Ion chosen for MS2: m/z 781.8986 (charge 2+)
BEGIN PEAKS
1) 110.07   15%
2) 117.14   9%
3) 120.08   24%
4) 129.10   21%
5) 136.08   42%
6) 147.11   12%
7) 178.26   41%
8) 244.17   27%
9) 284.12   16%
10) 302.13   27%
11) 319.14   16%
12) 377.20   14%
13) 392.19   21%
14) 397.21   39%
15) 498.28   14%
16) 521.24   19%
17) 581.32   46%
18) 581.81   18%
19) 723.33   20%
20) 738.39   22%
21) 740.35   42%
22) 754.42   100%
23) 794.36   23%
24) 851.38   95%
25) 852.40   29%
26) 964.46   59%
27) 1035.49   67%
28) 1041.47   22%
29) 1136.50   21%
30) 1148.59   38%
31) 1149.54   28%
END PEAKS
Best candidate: EATILALGAMAEGGMK
ID confidence: secure, 99%
Error: -1.1 ppm | Share of listed intensity explained: 51% | Bond coverage: 10 of 15 | Measured neutral mass: 1561.783 Da
Explained peaks:
BEGIN PEAKS
1) 110.07   15% "none"
2) 117.14   9% "none"
3) 120.08   24% "none"
4) 129.10   21% "y1-18"
5) 136.08   42% "none"
6) 147.11   12% "y1"
7) 178.26   41% "none"
8) 244.17   27% "none"
9) 284.12   16% "b3-18"
10) 302.13   27% "b3"
11) 319.14   16% "none"
12) 377.20   14% "none"
13) 392.19   21% "y4"
14) 397.21   39% "b4-18"
15) 498.28   14% "none"
16) 521.24   19% "y5"
17) 581.32   46% "b6-18"
18) 581.81   18% "none"
19) 723.33   20% "y7"
20) 738.39   22% "none"
21) 740.35   42% "none"
22) 754.42   100% "none"
23) 794.36   23% "y8"
24) 851.38   95% "y9"
25) 852.40   29% "none"
26) 964.46   59% "y10"
27) 1035.49   67% "y11"
28) 1041.47   22% "none"
29) 1136.50   21% "none"
30) 1148.59   38% "y12"
31) 1149.54   28% "none"
END PEAKS

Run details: The sample: organism: Saccharomyces cerevisiae. Proteolysis: trypsin. Fragmentation method: HCD.